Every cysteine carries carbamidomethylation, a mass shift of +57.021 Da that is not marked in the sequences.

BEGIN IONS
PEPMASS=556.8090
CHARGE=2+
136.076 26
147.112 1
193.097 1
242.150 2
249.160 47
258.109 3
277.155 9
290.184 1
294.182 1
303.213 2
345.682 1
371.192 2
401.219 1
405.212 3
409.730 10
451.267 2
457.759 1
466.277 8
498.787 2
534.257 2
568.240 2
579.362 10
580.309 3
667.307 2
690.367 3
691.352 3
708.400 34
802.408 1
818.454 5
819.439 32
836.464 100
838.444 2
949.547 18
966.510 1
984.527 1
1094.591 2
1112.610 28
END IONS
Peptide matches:
  YIQELYRK, probability 99%
Elemental formula: C52H81N13O14
Calculated monoisotopic mass: 1111.6026 Da
Precursor error: +0.8 ppm
Intensity explained: 92%
Observed mass: 1111.603 Da
Ion assignments: Imm-Y 136.076, y(1)+ 147.112, IQ internal 242.150, a(2)+ 249.160, QE internal 258.109, b(2)+ 277.155, y(4)++ 290.184, y(2)+ 303.213, IQE internal 371.192, b(3)+ 405.212, y(6)-H2O++ 409.730, y(3)+ 466.277, b(4)+ 534.257, y(4)+ 579.362, y(5)+ 708.400, y(6)-H2O+ 818.454, y(6)-NH3+ 819.439, y(6)+ 836.464, y(7)+ 949.547, b(7)+ 966.510, prec+ 1112.610

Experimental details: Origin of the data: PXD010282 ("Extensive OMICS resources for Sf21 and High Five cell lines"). The study covers Spodoptera frugiperda and Trichoplusia ni. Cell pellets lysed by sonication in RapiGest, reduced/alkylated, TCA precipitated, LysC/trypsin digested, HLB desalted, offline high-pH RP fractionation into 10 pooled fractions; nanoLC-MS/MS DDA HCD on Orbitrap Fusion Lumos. Sample details: strain: High Five; material: cells; extract: tryptic peptides, high pH reversed-phase prefractionated; method: MaxQuant Andromeda peak list, HCD FTMS. enzyme=trypsin. Fragment m/z values are singly charged equivalents where a charge could be assigned, and as recorded otherwise.